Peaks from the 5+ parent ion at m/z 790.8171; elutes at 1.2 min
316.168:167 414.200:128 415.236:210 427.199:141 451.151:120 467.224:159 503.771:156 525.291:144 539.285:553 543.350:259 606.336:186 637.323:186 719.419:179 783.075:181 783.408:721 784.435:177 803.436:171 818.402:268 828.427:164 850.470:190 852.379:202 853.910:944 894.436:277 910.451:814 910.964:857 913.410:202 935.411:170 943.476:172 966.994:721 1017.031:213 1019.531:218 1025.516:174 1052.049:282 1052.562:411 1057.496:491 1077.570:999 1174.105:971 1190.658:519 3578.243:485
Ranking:
1. GLGH[Carbamidomethyl]AILTGEALIGNEPFAVILADDLC[Carbamidomethyl]ISHDHPSVLK 25%
2. [Carbamidomethyl]-GLGHAILTGEALIGNEPFAVILADDLC[Carbamidomethyl]ISHDHPSVLK 5%
Precursor neutral mass: 3949.049 Da
Identified fragments (best match):
316.168 int. PFA
414.200 int. IGNE
415.236 int. PFAV
503.771 b10(2+)
539.285 b11(2+)
543.350 y5
606.336 b6
719.419 b7
783.075 y21(3+)
818.402 y14(2+)
853.910 y15(2+)
910.451 y16(2+)
910.964 y16(2+) iso1
966.994 y17(2+)
1019.531 y9
1052.049 y19(2+)
1052.562 b30(3+)
1077.570 b11
1174.105 y21(2+)
1190.658 b12

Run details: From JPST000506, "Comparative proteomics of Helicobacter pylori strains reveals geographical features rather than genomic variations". Experimental condition: organism: Helicobacter pylori. Digestion of the proteins employed trypsin.